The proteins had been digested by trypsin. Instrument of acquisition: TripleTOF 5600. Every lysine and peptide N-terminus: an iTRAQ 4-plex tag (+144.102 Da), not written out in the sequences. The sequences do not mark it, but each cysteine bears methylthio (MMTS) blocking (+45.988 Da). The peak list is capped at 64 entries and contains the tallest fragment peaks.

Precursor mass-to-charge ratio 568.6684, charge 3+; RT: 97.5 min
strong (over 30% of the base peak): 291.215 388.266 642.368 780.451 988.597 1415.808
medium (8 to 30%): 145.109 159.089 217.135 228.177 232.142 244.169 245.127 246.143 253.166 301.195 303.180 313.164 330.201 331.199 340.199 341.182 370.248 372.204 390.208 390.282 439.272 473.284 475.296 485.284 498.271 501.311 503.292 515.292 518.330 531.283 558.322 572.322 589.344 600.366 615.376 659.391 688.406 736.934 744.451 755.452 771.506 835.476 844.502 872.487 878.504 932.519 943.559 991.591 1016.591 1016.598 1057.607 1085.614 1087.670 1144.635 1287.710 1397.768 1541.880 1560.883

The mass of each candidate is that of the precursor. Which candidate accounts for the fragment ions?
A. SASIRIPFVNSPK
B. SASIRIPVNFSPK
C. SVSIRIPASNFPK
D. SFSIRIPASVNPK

SASIRIPFVNSPK, candidate A.

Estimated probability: 0.99
Matched peaks:
- 388.266: y2
- 291.215: y1
- 642.368: b5-NH3
- 988.597: a8
- 755.452: b6-NH3
- 390.208: b3
- 475.296: y3
- 589.344: y4
- 145.109: intact tag
- 688.406: y5
- 932.519: y7
- 372.204: b3-H2O
- 485.284: b4-H2O
- 572.322: y4-NH3
- 330.201: b5++
- 659.391: b5
- 1016.598: b8
- 503.292: b4
- 232.142: b1
- 245.127: internal PF
- 303.180: b2
- 736.934: y12++
- 835.476: y6